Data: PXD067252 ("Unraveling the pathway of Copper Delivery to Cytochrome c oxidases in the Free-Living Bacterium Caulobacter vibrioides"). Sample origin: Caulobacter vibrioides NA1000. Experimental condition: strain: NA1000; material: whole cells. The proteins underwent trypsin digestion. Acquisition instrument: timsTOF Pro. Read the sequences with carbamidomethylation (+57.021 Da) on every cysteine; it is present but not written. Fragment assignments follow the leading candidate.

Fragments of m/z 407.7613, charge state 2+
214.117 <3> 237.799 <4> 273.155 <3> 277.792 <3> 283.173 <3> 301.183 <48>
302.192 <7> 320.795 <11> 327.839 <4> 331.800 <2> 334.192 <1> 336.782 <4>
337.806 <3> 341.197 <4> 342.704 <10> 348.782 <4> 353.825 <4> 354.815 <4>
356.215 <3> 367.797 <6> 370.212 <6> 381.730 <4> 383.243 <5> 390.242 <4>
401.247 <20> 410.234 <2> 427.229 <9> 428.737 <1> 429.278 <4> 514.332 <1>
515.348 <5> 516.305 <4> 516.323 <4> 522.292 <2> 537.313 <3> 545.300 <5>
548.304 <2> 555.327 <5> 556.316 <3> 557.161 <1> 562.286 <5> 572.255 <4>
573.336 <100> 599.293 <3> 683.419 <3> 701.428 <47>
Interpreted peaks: 301.183 = y3; 429.278 = y4; 516.305 = y5; 573.336 = y6; 701.428 = y7; 514.332 = b5; 283.173 = y3-H2O; 555.327 = y6-H2O; 556.316 = y6-NH3; 683.419 = y7-H2O; 342.704 = y7-NH3++; 273.155 = int. KGS; 401.247 = int. KGSK
What it could be:
#1 IKGSKPGK, probability 0.99
Precursor error: +1.0 ppm
Intensity explained: 65%
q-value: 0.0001
Taxon: Caulobacter vibrioides
Neutral mass: 813.508 Da
Order taken from the database: P6-K8